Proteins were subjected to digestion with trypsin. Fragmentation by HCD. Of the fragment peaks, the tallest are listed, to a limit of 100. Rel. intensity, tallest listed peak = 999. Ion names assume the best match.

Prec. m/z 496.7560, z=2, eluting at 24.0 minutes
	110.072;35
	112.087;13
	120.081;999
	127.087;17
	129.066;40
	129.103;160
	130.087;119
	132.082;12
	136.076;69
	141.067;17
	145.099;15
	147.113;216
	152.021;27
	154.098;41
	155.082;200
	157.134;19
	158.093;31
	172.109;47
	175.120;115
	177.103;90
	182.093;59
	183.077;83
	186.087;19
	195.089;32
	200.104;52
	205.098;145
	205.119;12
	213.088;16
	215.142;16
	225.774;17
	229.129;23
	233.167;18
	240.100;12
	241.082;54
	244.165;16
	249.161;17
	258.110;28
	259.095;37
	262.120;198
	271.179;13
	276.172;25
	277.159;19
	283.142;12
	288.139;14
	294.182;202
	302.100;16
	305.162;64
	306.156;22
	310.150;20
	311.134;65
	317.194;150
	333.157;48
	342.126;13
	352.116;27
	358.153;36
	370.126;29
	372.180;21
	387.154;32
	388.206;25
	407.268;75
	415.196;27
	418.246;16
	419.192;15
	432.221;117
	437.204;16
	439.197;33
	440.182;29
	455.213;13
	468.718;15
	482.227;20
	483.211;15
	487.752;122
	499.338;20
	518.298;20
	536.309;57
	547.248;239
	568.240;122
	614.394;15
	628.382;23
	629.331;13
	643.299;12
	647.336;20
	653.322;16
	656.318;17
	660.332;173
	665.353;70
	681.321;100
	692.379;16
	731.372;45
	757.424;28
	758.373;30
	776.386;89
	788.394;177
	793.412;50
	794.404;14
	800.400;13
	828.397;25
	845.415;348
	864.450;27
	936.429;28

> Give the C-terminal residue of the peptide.
K = lysine.

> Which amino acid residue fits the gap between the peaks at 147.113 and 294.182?
The observed gap, 147.069, agrees with the residue mass of phenylalanine (F), 147.068.

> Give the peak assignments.
147.113  y1 +K
294.182  y2 +F
407.268  y3 +L
536.309  y4 +E
665.353  y5 +E
793.412  y6 +Q
864.450  y7 +A
200.104  b2 +QA
129.103  y1-H2O
130.087  y1-NH3
276.172  y2-H2O
277.159  y2-NH3
518.298  y4-H2O
647.336  y5-H2O
776.386  y6-NH3
388.206  y6-H2O(2+)
182.093  b2-H2O
183.077  b2-NH3
310.150  b3-H2O
311.134  b3-NH3
439.197  b4-H2O
440.182  b4-NH3
568.240  b5-H2O
681.321  b6-H2O
828.397  b7-H2O
172.109  a2
487.752  p-H2O(2+)
240.100  internal-QE-H2O
241.082  internal-EE-H2O
258.110  internal-QE
259.095  internal-EE
372.180  internal-EEL
387.154  internal-QEE
120.081  imm(F)

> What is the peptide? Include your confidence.
QAQEELFK (confidence 99%)

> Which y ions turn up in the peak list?
y1, y2, y3, y4, y5, y6 and y7.

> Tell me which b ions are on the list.
b2.